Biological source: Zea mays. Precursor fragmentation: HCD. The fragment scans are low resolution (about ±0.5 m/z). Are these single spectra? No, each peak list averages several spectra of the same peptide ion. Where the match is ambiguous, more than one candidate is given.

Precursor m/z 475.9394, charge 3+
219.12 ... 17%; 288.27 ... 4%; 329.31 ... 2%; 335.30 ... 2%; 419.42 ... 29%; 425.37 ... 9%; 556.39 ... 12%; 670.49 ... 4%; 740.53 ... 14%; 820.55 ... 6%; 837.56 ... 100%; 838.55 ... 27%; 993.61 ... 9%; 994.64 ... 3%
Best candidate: TIAFGVPALMHIR - almost certain
Chemical formula: C66H108N18O15S
Calculated mass: 1424.7962 Da
Bonds covered: 6 of 12
Residues whose order the peaks leave open: T1-F4, G5-V6, A8-L9, I12-R13
Labelled peaks: 288.27 is y2; 419.42 is y7++; 425.37 is y3; 556.39 is y4; 740.53 is y6; 820.55 is y7-NH3; 837.56 is y7; 838.55 is y7 isotope; 993.61 is y9; 994.64 is y9 isotope